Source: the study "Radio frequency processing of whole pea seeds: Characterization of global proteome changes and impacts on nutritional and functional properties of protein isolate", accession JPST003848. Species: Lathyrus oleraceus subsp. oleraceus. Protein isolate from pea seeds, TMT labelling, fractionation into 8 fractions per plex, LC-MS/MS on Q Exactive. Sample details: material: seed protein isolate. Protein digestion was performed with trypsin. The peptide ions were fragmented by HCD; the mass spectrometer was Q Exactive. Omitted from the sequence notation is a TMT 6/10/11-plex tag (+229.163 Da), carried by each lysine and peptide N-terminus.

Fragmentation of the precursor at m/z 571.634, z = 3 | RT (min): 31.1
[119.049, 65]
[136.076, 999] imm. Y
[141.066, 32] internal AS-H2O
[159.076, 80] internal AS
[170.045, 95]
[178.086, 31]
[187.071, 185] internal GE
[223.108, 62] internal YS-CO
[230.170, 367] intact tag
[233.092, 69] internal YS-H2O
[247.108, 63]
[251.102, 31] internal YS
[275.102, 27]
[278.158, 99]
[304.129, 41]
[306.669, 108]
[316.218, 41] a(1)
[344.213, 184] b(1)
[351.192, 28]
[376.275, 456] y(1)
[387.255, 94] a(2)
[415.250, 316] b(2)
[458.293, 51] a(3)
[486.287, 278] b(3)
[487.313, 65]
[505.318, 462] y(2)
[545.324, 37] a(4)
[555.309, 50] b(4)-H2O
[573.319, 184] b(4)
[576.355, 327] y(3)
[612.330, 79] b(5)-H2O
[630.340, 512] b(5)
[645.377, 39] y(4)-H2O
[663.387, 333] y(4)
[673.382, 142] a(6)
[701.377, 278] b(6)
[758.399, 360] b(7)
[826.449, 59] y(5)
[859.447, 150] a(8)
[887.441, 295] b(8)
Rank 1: NAASGAGEYSAEK (high, 99%)
Elemental formula: C67[13C]8H119N17[15N]2O26
Matched intensity: 91%
Backbone bonds with an ion: 12 of 12
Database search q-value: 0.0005
Protein match: Uncharacterized protein (KIW84_040763, A0A9D5AKI1)
Residues whose order the peaks leave open: none